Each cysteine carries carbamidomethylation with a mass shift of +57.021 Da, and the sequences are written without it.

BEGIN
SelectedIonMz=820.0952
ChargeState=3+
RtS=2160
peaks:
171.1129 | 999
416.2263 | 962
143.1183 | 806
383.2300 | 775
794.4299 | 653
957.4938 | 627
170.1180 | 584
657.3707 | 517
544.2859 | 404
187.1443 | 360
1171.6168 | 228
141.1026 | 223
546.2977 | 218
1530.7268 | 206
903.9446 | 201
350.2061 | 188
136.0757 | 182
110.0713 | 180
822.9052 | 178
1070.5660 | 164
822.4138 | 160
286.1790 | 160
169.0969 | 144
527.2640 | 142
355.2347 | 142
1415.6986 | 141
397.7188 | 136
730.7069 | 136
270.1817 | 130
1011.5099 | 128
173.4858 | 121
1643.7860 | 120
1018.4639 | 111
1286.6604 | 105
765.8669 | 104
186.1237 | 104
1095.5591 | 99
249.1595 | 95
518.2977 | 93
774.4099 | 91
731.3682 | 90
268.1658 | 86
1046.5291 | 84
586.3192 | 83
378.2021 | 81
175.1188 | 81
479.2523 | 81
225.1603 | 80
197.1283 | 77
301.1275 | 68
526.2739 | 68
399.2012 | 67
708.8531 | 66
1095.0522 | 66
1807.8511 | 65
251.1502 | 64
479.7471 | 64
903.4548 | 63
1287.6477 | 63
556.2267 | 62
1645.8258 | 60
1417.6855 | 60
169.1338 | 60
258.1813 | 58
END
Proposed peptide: AVVPAK(hib)YLDEDTIYHLQPSGR (0.90)
PTMs: hydroxyisobutyrylation on K6
Chemical formula: C111H172N28O35
Bonds covered: 16 of 20
Measured neutral mass: 2457.264 Da
Ion assignments: {"immonium H": 110.0713, "immonium Y": 136.0757, "PA-CO internal": 141.1026, "a2": 143.1183, "PA internal": 169.0969, "VP-CO internal": 169.1338, "b2": 171.1129, "y1": 175.1188, "VP internal": 197.1283, "HL internal": 251.1502, "AK(hib)-CO internal": 258.1813, "VPA internal": 268.1658, "b3": 270.1817, "AK(hib) internal": 286.1790, "K(hib)Y-CO internal": 350.2061, "K(hib)Y internal": 378.2021, "PAK(hib) internal": 383.2300, "y7++": 397.7188, "y4-NH3": 399.2012, "y4": 416.2263, "y8++": 479.2523, "y5-H2O": 526.2739, "y5-NH3": 527.2640, "y5": 544.2859, "PAK(hib)Y internal": 546.2977, "y10++": 586.3192, "y6": 657.3707, "y13++": 765.8669, "PAK(hib)YLD internal": 774.4099, "y7": 794.4299, "y14++": 822.4138, "y15++": 903.9446, "y8": 957.4938, "y17++": 1046.5291, "y9": 1070.5660, "y18++": 1095.0522, "y18++ isotope": 1095.5591, "y10": 1171.6168, "y11": 1286.6604, "b11": 1287.6477, "y12": 1415.6986, "y13": 1530.7268, "y14": 1643.7860}

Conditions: Source organism: Mus musculus. Proteins were subjected to digestion with trypsin. MS instrument: Q Exactive Plus | fragmentation: HCD.